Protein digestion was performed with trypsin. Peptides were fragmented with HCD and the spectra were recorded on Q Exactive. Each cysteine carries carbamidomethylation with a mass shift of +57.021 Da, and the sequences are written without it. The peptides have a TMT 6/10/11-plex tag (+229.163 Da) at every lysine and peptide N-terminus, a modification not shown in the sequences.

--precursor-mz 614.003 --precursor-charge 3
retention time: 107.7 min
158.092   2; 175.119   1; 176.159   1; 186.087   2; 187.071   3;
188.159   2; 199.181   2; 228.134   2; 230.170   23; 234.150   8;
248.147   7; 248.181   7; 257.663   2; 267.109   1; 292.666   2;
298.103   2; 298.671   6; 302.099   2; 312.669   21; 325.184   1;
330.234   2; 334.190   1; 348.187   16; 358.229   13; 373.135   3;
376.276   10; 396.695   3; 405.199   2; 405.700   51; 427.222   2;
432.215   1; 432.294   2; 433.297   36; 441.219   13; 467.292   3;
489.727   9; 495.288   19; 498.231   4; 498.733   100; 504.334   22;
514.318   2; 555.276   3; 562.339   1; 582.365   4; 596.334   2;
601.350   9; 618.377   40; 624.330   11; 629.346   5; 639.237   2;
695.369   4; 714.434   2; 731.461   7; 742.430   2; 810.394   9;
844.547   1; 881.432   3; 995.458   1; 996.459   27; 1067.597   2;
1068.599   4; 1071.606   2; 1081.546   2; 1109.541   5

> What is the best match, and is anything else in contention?
  QHEADADLINAGK (99%)

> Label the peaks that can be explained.
| m/z | ion |
|---|---|
| 376.276 | y(1) |
| 433.297 | y(2) |
| 504.334 | y(3) |
| 618.377 | y(4) |
| 731.461 | y(5) |
| 844.547 | y(6) |
| 358.229 | b(1) |
| 495.288 | b(2) |
| 248.147 | b(2)++ |
| 624.330 | b(3) |
| 312.669 | b(3)++ |
| 695.369 | b(4) |
| 348.187 | b(4)++ |
| 810.394 | b(5) |
| 405.700 | b(5)++ |
| 881.432 | b(6) |
| 441.219 | b(6)++ |
| 996.459 | b(7) |
| 498.733 | b(7)++ |
| 1109.541 | b(8) |
| 555.276 | b(8)++ |
| 601.350 | y(4)-NH3 |
| 714.434 | y(5)-NH3 |
| 396.695 | b(5)-H2O++ |
| 432.215 | b(6)-H2O++ |
| 489.727 | b(7)-H2O++ |
| 330.234 | a(1) |
| 467.292 | a(2) |
| 596.334 | a(3) |
| 1081.546 | a(8) |
| 158.092 | internal NA-CO |
| 186.087 | internal NA |
| 187.071 | internal AD |
| 228.134 | internal IN |
| 267.109 | internal HE |
| 302.099 | internal DAD |
| 373.135 | internal ADAD |
| 230.170 | intact tag |

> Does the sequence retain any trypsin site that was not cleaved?
Missed sites: 0.

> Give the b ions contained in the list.
b1, b2, b3, b4, b5, b6, b7 and b8.